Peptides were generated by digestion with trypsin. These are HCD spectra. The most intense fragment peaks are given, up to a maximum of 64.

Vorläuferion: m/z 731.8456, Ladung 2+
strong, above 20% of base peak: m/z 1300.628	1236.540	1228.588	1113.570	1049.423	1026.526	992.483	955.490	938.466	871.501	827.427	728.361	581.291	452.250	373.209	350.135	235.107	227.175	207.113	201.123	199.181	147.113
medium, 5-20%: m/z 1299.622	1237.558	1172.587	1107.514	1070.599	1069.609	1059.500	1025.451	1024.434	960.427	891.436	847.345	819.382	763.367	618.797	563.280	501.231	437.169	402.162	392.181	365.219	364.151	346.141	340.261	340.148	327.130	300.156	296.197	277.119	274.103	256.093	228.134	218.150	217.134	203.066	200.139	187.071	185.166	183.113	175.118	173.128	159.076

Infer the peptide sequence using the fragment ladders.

The precursor ion at m/z 731.8456 carries charge 2+, so its neutral mass is 1461.677 Da.

y-ion ladder, read starting at the C-terminus, from H2O plus a proton (19.018):
y1 147.113: +128.095 = K
y2 218.150: +71.037 = A
y3 365.219: +147.069 = F
y4 452.250: +87.031 = S
y5 581.291: +129.041 = E
y6 728.361: +147.070 = F
y7 827.427: +99.066 = V
y8 955.490: +128.063 = Q
y9 1026.526: +71.036 = A
y10 1113.570: +87.044 = S
y11 1228.588: +115.018 = D
y12 1299.622: +71.034 = A
Final y -> MH+: 163.06 = Y

b ions in order from the N-terminus, measured from a proton (1.007):
b2 235.107: +234.100 = maybe A + Y, or F + S, or H + P; order not shown
b3 350.135: +115.028 = D
b4 437.169: +87.034 = S

The peptide comes out as YADSAQVFESFAK, calculated mass 1461.678 Da.

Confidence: 0.99
Fragment assignments:
147.113	y1
218.150	y2
365.219	y3
452.250	y4
581.291	y5
728.361	y6
827.427	y7
955.490	y8
1026.526	y9
1113.570	y10
1228.588	y11
1299.622	y12
235.107	b2
350.135	b3
437.169	b4
200.139	y2-H2O
201.123	y2-NH3
563.280	y5-H2O
938.466	y8-NH3
207.113	a2
159.076	internal SA
187.071	internal AD
203.066	internal DS
228.134	internal QV
256.093	internal ADS-H2O
274.103	internal ADS
277.119	internal FE
346.141	internal FES-H2O
364.151	internal FES
402.162	internal DSAQ
1300.628	y12 iso1